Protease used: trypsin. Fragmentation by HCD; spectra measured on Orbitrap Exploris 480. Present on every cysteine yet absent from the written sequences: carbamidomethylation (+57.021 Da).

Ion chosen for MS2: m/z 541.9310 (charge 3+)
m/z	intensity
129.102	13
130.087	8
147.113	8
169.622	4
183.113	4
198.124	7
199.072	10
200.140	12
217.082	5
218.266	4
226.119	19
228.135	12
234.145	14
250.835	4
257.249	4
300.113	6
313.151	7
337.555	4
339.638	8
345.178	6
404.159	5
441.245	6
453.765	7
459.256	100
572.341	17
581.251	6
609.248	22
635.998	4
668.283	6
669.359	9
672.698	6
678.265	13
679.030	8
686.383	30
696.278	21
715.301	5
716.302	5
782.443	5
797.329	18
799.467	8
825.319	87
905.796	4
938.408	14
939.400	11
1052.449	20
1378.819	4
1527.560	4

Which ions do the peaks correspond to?
y1: 147.113
y2: 234.145
y4: 459.256
y5: 572.341
y6: 686.383
y7: 799.467
b4: 609.248
b5: 696.278
b6: 825.319
b7: 938.408
b8: 1052.449
y1-H2O: 129.102
y1-NH3: 130.087
y3-NH3: 345.178
y4-H2O: 441.245
y6-NH3: 669.359
y7-NH3: 782.443
b2-NH3: 300.113
b5-H2O: 678.265
b5-H2O 2+: 339.638
b6-H2O 2+: 404.159
a4: 581.251
a5: 668.283
a6: 797.329
internal PQ-CO: 198.124
internal ES-H2O: 199.072
internal LN-CO: 200.140
internal ES: 217.082
internal PQ: 226.119
internal LN: 228.135
internal PQS: 313.151

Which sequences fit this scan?
CRYESELNLPQSK
P(correct): 99%

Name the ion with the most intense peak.
m/z 459.256 = y4; the last 4 residues (PQSK), charge 1+.